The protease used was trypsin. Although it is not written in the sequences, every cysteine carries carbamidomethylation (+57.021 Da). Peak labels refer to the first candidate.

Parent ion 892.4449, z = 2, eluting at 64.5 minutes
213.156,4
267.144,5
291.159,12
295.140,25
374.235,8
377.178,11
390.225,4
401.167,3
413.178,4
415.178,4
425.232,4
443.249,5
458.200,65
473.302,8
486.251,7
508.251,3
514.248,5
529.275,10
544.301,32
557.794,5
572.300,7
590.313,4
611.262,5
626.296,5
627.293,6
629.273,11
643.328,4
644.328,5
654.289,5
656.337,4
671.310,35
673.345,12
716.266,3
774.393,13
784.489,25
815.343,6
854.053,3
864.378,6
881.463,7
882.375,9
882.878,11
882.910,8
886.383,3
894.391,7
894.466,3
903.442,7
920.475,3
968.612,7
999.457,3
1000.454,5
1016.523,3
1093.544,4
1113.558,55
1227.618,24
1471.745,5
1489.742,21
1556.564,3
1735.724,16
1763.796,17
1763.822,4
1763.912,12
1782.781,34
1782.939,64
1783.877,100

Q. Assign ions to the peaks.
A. 291.159 [y3 +SGK], 390.225 [y4 +V], 544.301 [y6 +PG], 673.345 [y7 +E], 774.393 [y8 +T], 903.442 [y9 +E], 1016.523 [y10 +L], 1113.558 [y11 +P], 1227.618 [y12 +N], 1489.742 [y14 +YV], 295.140 [b2 +FF], 458.200 [b3 +Y], 671.310 [b5 +VN], 881.463 [b7 +PL], 656.337 [y7-17], 1471.745 [y14-18], 654.289 [b5-17], 1093.544 [b9-18], 267.144 [a2], 1783.877 [parent], 377.178 [int. YVN]

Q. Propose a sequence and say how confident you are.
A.
1. FFYVNPLETEPGVSGK 99%

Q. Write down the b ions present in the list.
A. b2, b3, b5 and b7.

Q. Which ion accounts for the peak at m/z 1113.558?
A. Ion y11 is the peak at m/z 1113.558: the last 11 residues (PLETEPGVSGK), charge 1+.

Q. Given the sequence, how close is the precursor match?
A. We calculate m/z 892.4487, so the error is -4.3 ppm.